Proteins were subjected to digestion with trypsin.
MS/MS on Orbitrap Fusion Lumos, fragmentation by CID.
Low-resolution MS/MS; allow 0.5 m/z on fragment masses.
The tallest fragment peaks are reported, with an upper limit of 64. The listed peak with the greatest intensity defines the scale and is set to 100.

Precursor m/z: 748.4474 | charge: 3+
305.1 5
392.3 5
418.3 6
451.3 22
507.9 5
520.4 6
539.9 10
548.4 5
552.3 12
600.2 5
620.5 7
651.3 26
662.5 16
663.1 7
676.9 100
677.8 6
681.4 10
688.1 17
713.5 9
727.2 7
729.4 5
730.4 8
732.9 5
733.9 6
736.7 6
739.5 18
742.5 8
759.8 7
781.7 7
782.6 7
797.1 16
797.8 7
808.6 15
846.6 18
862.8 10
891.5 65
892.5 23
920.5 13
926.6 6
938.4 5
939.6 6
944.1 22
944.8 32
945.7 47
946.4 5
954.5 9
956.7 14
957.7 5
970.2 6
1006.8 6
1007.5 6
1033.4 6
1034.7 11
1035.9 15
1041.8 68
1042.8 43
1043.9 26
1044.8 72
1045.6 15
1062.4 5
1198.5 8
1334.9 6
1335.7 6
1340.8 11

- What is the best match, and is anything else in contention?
  (+304.21)-SQMPTAK(+304.21)PLETK(+304.21)
Assignment confidence: confident
Alternatives: none close

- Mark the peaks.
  {"392.3": "b1", "451.3": "y1", "520.4": "b2", "552.3": "y2", "651.3": "b3", "662.5": "y6++", "676.9": "b7++", "681.4": "y3", "730.4": "b4-H2O", "739.5": "y8-H2O++", "742.5": "p-H2O+++", "797.1": "y9++", "846.6": "b10++", "862.8": "y10++", "891.5": "y5", "892.5": "y5 M+1", "920.5": "b6", "926.6": "y11++", "1335.7": "b7-NH3"}

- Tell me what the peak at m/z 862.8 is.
  The ion y10++ accounts for m/z 862.8: the last 10 residues (MPTAKPLETK), charge 2+.

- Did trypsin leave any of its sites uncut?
  None present.

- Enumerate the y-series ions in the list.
  y1, y2, y3, y5, y6, y9, y10 and y11.

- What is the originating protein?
  Transcription initiation factor TFIID subunit 3 (TAF3, Q5VWG9), residues 255 to 266.